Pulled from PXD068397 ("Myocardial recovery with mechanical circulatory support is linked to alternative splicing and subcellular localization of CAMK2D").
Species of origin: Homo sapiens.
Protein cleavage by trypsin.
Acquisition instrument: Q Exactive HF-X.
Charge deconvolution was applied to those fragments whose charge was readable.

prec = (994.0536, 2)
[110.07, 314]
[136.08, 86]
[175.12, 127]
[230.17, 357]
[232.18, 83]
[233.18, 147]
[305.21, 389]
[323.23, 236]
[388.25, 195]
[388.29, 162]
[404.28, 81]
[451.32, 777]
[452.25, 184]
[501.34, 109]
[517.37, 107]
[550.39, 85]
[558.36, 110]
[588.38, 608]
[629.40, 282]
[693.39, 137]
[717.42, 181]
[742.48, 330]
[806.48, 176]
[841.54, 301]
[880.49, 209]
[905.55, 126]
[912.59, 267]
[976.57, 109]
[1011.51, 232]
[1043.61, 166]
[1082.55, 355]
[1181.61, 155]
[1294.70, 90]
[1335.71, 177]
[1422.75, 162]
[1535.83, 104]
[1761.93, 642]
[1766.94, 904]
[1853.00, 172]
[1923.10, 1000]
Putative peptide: [TMTpro]-M[Oxidation]LGALVAMYEHK[TMTpro]
P(correct): 99%
PTMs: a TMTpro tag on the N-terminus, oxidation on M1 and a TMTpro tag on K12
Molecular formula: C77[13C]14H149N17[15N]4O23S2
Mass error: -0.1 ppm
Matched intensity: 52%
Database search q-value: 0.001
Measured neutral mass: 1986.093 Da
What each peak is: H immonium (110.07), Y immonium (136.08), intact tag (305.21), y1 (451.32), b1 (452.25), b2-CH4SO (501.34), b3-CH4SO (558.36), y2 (588.38), b4-CH4SO (629.40), b4 (693.39), y3 (717.42), b5-CH4SO (742.48), b5 (806.48), y4 (880.49), b6 (905.55), b7-CH4SO (912.59), b7 (976.57), y5 (1011.51), y6 (1082.55), y7 (1181.61), y8 (1294.70), y10 (1422.75)